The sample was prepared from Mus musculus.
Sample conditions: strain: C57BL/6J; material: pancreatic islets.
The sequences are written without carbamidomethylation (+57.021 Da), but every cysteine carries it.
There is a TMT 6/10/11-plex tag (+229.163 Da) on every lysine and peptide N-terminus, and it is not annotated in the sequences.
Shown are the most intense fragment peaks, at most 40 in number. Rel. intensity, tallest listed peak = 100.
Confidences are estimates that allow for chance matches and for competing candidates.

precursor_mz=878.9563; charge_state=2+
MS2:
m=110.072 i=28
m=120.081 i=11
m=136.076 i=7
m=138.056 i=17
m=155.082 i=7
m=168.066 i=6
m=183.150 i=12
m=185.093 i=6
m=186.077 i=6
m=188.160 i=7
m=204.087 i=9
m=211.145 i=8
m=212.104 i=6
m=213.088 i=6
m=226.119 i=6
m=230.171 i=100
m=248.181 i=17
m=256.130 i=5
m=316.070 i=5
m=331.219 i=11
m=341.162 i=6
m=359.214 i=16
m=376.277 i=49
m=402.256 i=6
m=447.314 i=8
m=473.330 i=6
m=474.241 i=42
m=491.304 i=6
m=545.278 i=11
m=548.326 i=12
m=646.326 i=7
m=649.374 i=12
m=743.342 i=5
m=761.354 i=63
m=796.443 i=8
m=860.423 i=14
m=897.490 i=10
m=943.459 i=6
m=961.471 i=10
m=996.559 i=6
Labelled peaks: {"120.081": "Imm-F", "230.171": "whole tag", "331.219": "a1", "359.214": "b1", "376.277": "y1", "474.241": "b2", "491.304": "y2", "545.278": "b3", "548.326": "y3", "646.326": "b4", "649.374": "y4", "743.342": "b5-H2O", "761.354": "b5", "796.443": "y5", "860.423": "b6", "897.490": "y6", "943.459": "b7-H2O", "961.471": "b7", "996.559": "y7"}
Shortlist:
- EN[Deamidated]ATN[Deamidated]VTFTGDK - very strong, 99%
Molecular formula: C70[13C]8H123N15[15N]2O28
Theoretical neutral mass: 1755.8933 Da
Source protein: Transmembrane protein 87A (Tmem87a, Q8BXN9)
Organism: Mus musculus
Residues the ladder does not order: none